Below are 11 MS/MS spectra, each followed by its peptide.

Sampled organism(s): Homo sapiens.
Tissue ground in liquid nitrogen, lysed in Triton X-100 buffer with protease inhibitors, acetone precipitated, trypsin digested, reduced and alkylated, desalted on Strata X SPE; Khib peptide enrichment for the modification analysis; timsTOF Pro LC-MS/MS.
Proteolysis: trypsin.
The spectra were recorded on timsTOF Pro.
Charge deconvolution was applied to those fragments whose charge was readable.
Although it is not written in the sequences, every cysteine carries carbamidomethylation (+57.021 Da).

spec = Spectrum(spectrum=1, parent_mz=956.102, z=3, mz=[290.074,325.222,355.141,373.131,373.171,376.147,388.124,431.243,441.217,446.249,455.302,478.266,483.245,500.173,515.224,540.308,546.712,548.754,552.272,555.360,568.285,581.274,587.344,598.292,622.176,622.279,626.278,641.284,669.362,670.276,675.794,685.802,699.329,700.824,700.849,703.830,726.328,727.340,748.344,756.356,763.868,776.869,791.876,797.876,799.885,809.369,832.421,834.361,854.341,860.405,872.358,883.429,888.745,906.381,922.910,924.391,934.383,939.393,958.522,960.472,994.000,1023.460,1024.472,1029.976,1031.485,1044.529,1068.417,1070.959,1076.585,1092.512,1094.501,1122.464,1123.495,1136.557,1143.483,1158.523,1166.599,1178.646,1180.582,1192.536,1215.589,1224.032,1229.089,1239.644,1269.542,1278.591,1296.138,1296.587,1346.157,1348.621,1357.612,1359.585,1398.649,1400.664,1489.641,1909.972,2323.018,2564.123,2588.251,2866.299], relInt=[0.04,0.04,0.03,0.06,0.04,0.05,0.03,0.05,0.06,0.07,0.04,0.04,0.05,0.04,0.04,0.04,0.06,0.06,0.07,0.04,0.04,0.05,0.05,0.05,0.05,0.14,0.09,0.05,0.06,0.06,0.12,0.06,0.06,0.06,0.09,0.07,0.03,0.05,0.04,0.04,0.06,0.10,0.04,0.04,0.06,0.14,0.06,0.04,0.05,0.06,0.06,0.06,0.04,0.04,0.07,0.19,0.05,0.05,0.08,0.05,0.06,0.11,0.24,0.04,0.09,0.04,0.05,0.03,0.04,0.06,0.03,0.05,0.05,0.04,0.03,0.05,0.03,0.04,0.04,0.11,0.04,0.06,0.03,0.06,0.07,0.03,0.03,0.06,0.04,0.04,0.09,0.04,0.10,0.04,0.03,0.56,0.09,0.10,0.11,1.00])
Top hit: ADVQAHGEGQEFSITCLVDEEEM[+15.9949]KK, probability 90%
Chemical formula: C119H188N32O46S2
Theoretical neutral mass: 2865.2797 Da
Bond coverage: 11 of 24
What each peak is:
626.278: b12-H2O²⁺
670.276: b13-NH3²⁺
699.329: y11²⁺
726.328: b14-H2O²⁺
776.869: b15-H2O²⁺
809.369: y6
860.405: y7-CH4SO
906.381: y7-H2O
924.391: y7
1023.460: y8
1029.976: y17²⁺
1094.501: y18²⁺
1122.464: b11
1136.557: y9
1158.523: b21²⁺
1269.542: b12
1278.591: y10-H2O
1296.587: y10
2564.123: y22-NH3
2866.299: parent

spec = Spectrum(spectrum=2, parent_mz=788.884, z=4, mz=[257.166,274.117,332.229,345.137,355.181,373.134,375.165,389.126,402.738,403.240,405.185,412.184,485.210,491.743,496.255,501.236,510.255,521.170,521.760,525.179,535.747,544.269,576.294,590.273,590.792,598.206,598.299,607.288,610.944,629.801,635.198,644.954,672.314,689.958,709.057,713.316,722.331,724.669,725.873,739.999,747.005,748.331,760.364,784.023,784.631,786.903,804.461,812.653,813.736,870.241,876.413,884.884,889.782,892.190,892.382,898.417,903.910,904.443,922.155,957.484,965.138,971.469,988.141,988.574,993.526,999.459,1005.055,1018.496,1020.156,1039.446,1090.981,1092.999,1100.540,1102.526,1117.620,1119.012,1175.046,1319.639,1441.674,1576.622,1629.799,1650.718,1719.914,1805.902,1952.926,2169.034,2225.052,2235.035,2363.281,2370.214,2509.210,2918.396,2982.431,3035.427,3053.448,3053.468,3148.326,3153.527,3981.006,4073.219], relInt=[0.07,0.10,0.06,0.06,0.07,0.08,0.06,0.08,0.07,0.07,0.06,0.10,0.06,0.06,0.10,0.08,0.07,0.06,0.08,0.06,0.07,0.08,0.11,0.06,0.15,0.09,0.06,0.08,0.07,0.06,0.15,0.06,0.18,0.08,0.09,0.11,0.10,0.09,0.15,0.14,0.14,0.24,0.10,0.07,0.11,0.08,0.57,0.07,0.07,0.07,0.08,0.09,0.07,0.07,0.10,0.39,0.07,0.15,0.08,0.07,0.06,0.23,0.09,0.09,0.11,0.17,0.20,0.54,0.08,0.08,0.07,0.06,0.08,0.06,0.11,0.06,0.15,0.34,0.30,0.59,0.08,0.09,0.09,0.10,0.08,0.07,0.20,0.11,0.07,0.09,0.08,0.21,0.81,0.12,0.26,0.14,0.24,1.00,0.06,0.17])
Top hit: VAAEDWKKGDTFSCM[+15.9949]VGHEALPLAFTQK, probability 90%
Chemical formula: C140H214N36O43S2
Theoretical neutral mass: 3151.5107 Da
Bond coverage: 9 of 27
What each peak is:
402.738: y7²⁺
672.314: b6
722.331: b19³⁺
784.631: parent-NH3⁴⁺
804.461: y7
889.782: y23³⁺
988.574: y9
1018.496: y27³⁺
1100.540: b10
1117.620: y10
1175.046: b21²⁺
2225.052: y20
2982.431: y26
3035.427: y27-H2O
3053.448: y27

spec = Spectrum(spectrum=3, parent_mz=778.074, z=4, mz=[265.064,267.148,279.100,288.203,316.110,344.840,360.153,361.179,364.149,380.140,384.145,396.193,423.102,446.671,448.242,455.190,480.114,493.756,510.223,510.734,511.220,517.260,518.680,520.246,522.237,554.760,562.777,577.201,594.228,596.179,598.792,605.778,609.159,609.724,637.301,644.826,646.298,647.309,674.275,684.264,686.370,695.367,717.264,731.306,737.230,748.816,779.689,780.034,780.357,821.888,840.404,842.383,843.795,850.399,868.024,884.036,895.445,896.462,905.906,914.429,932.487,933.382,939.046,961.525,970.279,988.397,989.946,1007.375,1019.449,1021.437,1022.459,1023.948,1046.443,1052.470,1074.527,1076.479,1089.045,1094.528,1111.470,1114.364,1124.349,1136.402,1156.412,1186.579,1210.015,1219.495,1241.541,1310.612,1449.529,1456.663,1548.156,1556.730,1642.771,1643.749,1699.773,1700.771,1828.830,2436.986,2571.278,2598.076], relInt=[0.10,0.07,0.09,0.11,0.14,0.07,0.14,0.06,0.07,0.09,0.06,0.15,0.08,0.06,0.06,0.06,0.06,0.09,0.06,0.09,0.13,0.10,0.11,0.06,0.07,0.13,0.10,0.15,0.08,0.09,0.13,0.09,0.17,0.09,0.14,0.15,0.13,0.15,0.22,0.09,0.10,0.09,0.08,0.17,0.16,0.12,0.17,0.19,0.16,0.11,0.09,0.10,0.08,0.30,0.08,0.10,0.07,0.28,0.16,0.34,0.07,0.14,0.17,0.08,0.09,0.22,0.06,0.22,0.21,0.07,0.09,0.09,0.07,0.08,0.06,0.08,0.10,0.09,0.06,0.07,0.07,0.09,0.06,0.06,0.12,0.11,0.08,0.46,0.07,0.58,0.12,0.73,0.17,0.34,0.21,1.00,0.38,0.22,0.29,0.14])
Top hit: FFTDYGCDM[+15.9949]EQGSVCTYHPGAVHCVR, probability 90%
Chemical formula: C132H189N37O43S4
Theoretical neutral mass: 3108.2623 Da
Bond coverage: 12 of 25
What each peak is:
267.148: a2
344.840: y9³⁺
364.149: int(FTD)
396.193: b3
423.102: int(CDM[+15.9949])
511.220: b4
674.275: b5
731.306: b6
821.888: y14²⁺
850.399: y15²⁺
895.445: y8
905.906: y16-NH3²⁺
914.429: y16²⁺
939.046: y24³⁺
1052.470: y18²⁺
1449.529: b12-H2O
1456.663: y12
1642.771: y14
1699.773: y15

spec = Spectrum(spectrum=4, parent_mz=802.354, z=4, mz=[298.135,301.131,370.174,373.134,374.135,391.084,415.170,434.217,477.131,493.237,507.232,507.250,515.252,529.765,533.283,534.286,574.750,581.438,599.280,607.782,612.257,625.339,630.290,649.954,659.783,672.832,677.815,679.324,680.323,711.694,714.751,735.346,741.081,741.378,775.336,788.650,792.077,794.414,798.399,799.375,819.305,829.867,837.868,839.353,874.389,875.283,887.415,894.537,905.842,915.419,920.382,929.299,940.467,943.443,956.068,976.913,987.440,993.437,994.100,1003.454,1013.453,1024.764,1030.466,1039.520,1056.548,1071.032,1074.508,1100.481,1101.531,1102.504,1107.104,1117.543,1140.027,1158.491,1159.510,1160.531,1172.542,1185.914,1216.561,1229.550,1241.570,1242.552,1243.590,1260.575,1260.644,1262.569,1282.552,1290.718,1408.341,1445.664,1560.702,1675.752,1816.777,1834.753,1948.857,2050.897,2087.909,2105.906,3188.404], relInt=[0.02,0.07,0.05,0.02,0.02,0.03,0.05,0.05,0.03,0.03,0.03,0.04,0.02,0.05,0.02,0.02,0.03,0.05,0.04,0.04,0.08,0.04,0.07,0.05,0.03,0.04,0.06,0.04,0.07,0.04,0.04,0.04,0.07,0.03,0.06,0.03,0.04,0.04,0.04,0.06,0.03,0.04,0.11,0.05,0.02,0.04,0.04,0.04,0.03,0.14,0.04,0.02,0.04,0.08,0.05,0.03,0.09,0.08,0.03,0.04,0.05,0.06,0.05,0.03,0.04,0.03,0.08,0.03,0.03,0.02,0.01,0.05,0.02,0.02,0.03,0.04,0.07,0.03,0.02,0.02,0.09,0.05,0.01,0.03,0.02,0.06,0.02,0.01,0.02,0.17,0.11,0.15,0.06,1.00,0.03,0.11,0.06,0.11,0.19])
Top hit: VEIYHEGSWGTICDDSWDLSDAHVVCR, probability 90%
Chemical formula: C138H200N38O47S2
Theoretical neutral mass: 3205.3869 Da
Bond coverage: 11 of 26
What each peak is:
434.217: y3
533.283: y4
612.257: y15³⁺
630.290: b11²⁺
649.954: y16³⁺
677.815: b12-H2O²⁺
679.324: y11²⁺
741.378: y6
837.868: y14²⁺
915.419: b8
943.443: y8
993.437: y25³⁺
1241.570: b11-H2O
1834.753: y15
2087.909: y18-H2O
2105.906: y18

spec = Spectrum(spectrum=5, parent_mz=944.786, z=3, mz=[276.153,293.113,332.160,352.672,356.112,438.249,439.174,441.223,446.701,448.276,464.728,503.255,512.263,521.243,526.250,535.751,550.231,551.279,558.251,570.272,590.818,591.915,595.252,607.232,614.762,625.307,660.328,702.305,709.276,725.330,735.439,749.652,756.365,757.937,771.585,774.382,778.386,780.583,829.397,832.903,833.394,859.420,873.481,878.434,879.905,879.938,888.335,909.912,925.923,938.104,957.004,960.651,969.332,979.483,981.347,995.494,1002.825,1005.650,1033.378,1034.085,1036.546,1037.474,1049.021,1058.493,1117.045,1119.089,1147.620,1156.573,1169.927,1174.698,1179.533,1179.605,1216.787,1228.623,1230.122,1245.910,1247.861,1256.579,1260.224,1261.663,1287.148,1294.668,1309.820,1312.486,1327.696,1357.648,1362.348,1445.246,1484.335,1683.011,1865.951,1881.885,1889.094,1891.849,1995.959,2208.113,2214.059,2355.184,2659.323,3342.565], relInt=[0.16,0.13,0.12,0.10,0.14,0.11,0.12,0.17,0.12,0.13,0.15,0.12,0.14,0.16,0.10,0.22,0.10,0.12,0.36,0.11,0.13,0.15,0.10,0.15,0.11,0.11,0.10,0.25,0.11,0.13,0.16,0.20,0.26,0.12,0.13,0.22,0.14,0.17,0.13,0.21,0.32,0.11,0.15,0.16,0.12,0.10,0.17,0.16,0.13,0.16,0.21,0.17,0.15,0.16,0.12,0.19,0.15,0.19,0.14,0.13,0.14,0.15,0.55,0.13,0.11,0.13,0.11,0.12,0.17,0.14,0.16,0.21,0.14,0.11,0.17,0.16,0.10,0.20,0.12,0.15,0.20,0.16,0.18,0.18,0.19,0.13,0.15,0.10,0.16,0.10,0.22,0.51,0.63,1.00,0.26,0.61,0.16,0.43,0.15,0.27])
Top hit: SSDSTFLVLMSHGILEGICGTVHDEK, probability 90%
Chemical formula: C121H194N32O42S2
Theoretical neutral mass: 2831.3470 Da
Bond coverage: 9 of 25
What each peak is:
276.153: y2
521.243: y9-NH3²⁺
558.251: y10²⁺
607.232: b6-H2O
832.903: y15²⁺
859.420: b16²⁺
1058.493: y9
1228.623: y22²⁺
1357.648: y12
1995.959: y18
2208.113: y20
2355.184: y21

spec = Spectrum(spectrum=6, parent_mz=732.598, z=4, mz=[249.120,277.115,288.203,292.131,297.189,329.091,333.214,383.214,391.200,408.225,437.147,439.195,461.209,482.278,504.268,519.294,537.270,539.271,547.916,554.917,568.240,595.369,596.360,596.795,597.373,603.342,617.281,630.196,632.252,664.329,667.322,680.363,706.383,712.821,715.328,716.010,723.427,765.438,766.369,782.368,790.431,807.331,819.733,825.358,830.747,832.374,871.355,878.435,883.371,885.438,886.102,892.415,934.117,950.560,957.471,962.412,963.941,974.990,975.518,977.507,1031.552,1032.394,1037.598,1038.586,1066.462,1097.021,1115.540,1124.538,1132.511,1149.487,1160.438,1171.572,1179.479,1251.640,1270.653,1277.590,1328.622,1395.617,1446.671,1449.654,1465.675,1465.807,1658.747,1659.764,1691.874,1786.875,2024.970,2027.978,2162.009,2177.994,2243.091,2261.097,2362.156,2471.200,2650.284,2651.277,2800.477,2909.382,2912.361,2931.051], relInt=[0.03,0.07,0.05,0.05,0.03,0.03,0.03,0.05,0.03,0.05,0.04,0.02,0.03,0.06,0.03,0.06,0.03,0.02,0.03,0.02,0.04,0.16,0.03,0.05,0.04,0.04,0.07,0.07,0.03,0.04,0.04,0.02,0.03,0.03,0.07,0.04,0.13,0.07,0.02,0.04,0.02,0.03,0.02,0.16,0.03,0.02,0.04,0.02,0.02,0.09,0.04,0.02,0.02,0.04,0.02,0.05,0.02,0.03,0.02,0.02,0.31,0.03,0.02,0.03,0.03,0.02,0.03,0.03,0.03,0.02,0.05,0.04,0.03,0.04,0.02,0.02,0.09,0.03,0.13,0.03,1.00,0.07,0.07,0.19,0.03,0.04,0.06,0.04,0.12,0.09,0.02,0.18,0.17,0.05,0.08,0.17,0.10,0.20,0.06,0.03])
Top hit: EFYQVVHTHKPHFMALHCQEFGGK, probability 90%
Chemical formula: C134H191N37O34S2
Theoretical neutral mass: 2926.3796 Da
Bond coverage: 13 of 23
What each peak is:
249.120: a2
277.115: b2
391.200: y4-NH3
408.225: y4
439.195: int(FYQ)
504.268: int(HTHK)
537.270: y5
568.240: b4
667.322: b5
712.821: y12²⁺
766.369: b6
807.331: y7-H2O
825.358: y7
885.438: b7-H2O
962.412: y8
974.990: b16-NH3²⁺
1124.538: b9-NH3
1171.572: y20-H2O²⁺
1251.640: b10-H2O
1277.590: y11
1658.747: y14
1786.875: y15
2024.970: y17
2162.009: y18
2243.091: y19-H2O
2261.097: y19
2471.200: y21-NH3
2651.277: y22

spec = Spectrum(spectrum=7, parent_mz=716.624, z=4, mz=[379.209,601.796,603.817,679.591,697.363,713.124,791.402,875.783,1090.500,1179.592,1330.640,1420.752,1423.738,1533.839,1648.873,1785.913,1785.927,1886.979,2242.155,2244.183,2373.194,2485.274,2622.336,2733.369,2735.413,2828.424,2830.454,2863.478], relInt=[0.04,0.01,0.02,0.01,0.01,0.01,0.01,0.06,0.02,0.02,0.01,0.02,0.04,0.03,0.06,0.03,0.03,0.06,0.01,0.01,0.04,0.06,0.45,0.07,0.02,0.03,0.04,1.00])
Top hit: LQHLENELTHDIITKFLENEDRR, probability 90%
Chemical formula: C124H199N37O41
Theoretical neutral mass: 2862.4624 Da
Bond coverage: 8 of 22
What each peak is:
379.209: b3
603.817: y9²⁺
791.402: y19³⁺
1330.640: b11
1420.752: y11
1533.839: y12
1648.873: y13
1886.979: y15
2485.274: y20
2622.336: y21
2733.369: y22-NH3
2863.478: parent

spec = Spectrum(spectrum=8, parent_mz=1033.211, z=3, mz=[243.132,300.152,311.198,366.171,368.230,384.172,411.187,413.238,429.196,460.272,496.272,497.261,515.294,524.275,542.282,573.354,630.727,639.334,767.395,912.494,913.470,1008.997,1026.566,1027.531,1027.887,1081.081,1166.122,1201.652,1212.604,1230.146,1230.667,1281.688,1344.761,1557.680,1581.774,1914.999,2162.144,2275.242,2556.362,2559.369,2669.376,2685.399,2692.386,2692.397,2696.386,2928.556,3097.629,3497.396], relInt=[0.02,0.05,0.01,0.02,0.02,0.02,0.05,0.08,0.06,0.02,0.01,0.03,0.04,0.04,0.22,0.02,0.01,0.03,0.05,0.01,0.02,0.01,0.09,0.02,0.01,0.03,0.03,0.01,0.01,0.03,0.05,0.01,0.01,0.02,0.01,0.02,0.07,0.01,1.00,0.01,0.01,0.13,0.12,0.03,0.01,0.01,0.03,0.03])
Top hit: GLELEPGAGLFVAQAGGADPDKFQGVIAELK, probability 90%
Chemical formula: C140H221N35O44
Theoretical neutral mass: 3096.6132 Da
Bond coverage: 11 of 30
What each peak is:
243.132: int(LE)
300.152: b3
413.238: b4
460.272: y4
524.275: b5-H2O
542.282: b5
573.354: y5
639.334: b6
767.395: b8
913.470: y18-H2O²⁺
1027.531: parent-NH3³⁺
1081.081: y21²⁺
1166.122: y23²⁺
1201.652: y24²⁺
1230.146: y25²⁺
1230.667: y11-NH3
1344.761: y12
1914.999: y19
2556.362: y26
2685.399: y27
2692.386: b28-NH3
3097.629: parent

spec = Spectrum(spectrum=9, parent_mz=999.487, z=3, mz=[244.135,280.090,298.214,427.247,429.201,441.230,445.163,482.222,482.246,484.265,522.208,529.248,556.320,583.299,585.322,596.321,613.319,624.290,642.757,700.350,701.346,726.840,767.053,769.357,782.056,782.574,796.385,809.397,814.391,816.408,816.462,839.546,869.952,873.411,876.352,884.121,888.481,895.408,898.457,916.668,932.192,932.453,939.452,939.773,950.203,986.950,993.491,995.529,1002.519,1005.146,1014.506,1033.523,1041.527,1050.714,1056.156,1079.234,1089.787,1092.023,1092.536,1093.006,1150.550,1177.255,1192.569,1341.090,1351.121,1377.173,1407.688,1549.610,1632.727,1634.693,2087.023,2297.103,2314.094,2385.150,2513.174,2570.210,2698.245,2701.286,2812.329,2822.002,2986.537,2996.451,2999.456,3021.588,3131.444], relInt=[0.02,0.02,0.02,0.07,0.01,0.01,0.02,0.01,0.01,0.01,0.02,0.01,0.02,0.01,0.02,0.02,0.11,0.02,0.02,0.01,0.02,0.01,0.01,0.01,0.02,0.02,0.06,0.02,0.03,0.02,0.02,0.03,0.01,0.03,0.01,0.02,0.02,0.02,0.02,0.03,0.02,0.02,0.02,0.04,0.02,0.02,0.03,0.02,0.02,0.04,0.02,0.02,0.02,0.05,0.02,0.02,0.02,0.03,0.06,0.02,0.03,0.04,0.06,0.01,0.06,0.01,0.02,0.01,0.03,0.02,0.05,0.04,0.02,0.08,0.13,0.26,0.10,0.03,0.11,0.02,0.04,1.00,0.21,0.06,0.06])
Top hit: ALLEGESNPEIVIWAEHVENMPSEFR, probability 90%
Chemical formula: C133H202N34O43S
Theoretical neutral mass: 2995.4386 Da
Bond coverage: 7 of 25
What each peak is:
298.214: b3
429.201: int(LEGE)
585.322: a6
613.319: b6
700.350: b7
796.385: b8-H2O
814.391: b8
993.491: parent-H2O³⁺
1092.023: y18²⁺
1192.569: y20²⁺
2297.103: y19
2513.174: y21
2570.210: y22
2812.329: y24
2996.451: parent

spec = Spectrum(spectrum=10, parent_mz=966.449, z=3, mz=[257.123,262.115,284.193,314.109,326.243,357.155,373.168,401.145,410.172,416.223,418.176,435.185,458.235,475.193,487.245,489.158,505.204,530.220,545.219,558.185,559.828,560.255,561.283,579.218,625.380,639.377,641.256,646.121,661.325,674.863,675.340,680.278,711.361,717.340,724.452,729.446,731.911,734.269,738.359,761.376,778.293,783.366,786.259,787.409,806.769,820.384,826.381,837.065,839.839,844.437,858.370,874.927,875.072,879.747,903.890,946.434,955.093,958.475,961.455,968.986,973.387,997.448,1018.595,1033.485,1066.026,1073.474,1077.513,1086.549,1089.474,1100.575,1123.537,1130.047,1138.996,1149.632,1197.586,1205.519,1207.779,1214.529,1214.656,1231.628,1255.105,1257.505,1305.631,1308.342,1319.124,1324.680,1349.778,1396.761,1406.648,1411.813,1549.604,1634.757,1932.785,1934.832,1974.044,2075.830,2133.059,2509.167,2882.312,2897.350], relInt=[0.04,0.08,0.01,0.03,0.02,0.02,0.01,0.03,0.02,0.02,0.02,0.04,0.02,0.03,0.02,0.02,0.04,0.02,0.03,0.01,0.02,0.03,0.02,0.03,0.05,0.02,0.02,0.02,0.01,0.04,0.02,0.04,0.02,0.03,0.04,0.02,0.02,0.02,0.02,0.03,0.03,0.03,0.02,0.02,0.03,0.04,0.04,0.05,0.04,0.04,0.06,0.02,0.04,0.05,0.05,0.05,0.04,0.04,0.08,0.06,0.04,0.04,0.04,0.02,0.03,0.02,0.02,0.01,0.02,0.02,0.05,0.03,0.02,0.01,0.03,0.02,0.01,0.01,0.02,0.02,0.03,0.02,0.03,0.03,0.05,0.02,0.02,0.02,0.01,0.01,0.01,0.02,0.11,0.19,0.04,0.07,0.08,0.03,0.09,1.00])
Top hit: NFQDFDCQEHDIETTHGVVHVTIR, probability 90%
Chemical formula: C124H185N37O42S
Theoretical neutral mass: 2896.3199 Da
Bond coverage: 10 of 23
What each peak is:
262.115: b2
505.204: b4
559.828: y10²⁺
625.380: y5
674.863: y12²⁺
724.452: y6
839.839: b13²⁺
1066.026: y18²⁺
1123.537: y19²⁺
1205.519: b20²⁺
1549.604: b12
2897.350: parent

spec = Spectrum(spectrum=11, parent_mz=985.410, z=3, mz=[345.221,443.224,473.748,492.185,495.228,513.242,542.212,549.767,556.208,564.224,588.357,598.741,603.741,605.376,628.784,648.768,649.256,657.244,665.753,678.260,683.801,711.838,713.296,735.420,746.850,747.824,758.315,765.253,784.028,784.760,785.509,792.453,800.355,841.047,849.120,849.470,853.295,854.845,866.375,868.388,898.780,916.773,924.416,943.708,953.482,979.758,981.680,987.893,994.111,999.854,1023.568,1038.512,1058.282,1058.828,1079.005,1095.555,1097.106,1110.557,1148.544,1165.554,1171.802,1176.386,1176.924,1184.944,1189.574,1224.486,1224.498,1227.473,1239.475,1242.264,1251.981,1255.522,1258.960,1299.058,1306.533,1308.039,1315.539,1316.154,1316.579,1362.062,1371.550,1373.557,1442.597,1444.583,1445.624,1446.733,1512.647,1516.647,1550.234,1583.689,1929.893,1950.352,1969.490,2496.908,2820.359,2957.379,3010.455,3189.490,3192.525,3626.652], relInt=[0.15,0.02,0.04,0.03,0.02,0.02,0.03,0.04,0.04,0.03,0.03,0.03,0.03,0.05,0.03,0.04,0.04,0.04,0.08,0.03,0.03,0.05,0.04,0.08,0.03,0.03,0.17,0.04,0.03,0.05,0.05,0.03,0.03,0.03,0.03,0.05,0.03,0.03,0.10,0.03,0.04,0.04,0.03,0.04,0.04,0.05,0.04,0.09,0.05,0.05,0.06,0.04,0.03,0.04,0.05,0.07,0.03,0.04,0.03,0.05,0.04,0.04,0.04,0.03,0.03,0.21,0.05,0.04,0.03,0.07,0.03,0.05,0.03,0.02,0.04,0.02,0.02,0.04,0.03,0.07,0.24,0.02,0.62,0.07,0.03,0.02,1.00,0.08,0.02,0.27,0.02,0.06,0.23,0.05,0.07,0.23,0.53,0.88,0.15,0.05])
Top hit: YCEHDFQMLFAPCCGSCGEFIIGR, probability 90%
Chemical formula: C127H184N34O38S5
Theoretical neutral mass: 2953.2114 Da
Bond coverage: 9 of 23
What each peak is:
345.221: y3
556.208: b8²⁺
588.357: y5-NH3
603.741: b9-H2O²⁺
605.376: y5
713.296: b11-NH3²⁺
747.824: y13-H2O²⁺
979.758: parent-NH3³⁺
1038.512: y9
1224.486: b9
1362.062: b22²⁺
1371.550: b10
1442.597: b11
1512.647: y13
1583.689: y14
2496.908: b20